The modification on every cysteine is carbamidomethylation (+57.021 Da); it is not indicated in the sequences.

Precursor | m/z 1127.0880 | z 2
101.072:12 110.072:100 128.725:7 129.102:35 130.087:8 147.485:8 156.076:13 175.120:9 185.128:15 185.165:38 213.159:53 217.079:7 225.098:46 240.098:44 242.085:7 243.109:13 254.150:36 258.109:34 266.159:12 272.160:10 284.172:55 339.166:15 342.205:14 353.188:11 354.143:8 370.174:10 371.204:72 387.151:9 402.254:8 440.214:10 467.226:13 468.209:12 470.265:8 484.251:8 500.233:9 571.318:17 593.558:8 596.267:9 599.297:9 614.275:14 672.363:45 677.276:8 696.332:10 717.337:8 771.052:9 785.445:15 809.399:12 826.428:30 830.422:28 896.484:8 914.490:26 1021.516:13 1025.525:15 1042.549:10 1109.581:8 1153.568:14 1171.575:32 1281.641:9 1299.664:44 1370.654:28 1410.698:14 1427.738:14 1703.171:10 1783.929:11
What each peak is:
  101.072 immonium Q
  110.072 immonium H
  129.102 y1-H2O+
  130.087 y1-NH3+
  185.165 a2+
  213.159 b2+
  225.098 internal-SH
  240.098 internal-EQ-H2O
  258.109 internal-EQ
  266.159 y2-H2O+
  284.172 y2+
  342.205 b3+
  353.188 y3-H2O+
  371.204 y3+
  387.151 internal-EQE
  470.265 b4+
  500.233 internal-LEQE
  571.318 y5+
  599.297 b5+
  672.363 y6+
  696.332 b6-NH3+
  785.445 y7+
  809.399 b7-NH3+
  826.428 b7+
  896.484 y8-H2O+
  914.490 y8+
  1025.525 y9-NH3+
  1042.549 y9+
  1153.568 y10-H2O+
  1171.575 y10+
  1410.698 y12-NH3+
  1427.738 y12+
  1783.929 y15+
Best match: VLEQENLQKEQEITSLSHK, high
Precursor mass error: -1.5 ppm; Bond coverage: 13 of 18; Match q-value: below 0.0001; Protein: Tropomyosin (tpm, V5ILA3); Protein's organism: Neurospora crassa

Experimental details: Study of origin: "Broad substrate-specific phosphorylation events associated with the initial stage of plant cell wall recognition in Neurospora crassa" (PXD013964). The sample material stems from Neurospora crassa. Sample conditions: strain: FGSC 2489; genotype: wild type; medium: Vogel's salts, pre-grown on 2% sucrose; treatment: D-galacturonic acid + L-rhamnose; dose: 1 mM each; time: 2 minute. Proteolysis: trypsin. The peptides were measured on Q Exactive.